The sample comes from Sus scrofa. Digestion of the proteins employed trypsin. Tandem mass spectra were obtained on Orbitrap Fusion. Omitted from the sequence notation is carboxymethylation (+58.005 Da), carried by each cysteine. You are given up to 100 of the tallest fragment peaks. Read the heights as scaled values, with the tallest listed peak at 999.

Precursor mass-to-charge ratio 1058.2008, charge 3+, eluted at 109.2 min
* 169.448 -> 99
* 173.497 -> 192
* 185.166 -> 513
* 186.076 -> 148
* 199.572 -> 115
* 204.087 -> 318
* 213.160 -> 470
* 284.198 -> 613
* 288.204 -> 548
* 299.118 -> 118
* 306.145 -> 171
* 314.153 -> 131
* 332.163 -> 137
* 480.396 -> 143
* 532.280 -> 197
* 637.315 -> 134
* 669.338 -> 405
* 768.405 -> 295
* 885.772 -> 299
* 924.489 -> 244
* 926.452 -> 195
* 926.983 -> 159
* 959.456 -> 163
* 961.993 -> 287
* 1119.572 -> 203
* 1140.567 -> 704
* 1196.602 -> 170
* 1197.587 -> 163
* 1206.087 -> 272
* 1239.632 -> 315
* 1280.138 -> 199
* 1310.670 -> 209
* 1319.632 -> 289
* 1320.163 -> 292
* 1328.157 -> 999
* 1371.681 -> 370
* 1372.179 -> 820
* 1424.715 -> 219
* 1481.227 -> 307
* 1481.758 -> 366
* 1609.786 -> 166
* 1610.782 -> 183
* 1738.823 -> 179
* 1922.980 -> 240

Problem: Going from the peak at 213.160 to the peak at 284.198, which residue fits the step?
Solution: The step is 71.038; alanine (A) has residue mass 71.037 and matches it.

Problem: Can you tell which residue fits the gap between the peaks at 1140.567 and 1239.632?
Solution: The two peaks differ by 99.065; this matches valine (V), residue mass 99.068.

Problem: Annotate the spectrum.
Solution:
ion	m/z
y2 +LR	288.204
y4 +ED	532.280
y5 +H	669.338
y6 +V	768.405
y8 +GV	924.489
y10 +SE	1140.567
y11 +V	1239.632
y12 +A	1310.670
y13 +N	1424.715
y15 +NA	1609.786
y16 +E	1738.823
y17++ +L	926.452
y18 +A	1922.980
y18++	961.993
y23++	1206.087
y25++ +PF	1328.157
y26++ +S	1371.681
b2 +LV	213.160
b3 +A	284.198
y23-NH3++	1197.587
y25-NH3++	1319.632
a2	185.166
int. AFS	306.145
int. FSP-H2O	314.153
int. FSP	332.163
y26++ isotope	1372.179
y15 isotope	1610.782

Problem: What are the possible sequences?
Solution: LVAFSPFSSSQVALENANAVSEGVVHEDLR
Estimated probability: 99%
Could also be: none found

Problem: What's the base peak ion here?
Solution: The identity of the m/z 1328.157 peak is y25++: the last 25 residues (PFSSSQVALENANAVSEGVVHEDLR), charge 2+.

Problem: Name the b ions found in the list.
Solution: b2 and b3.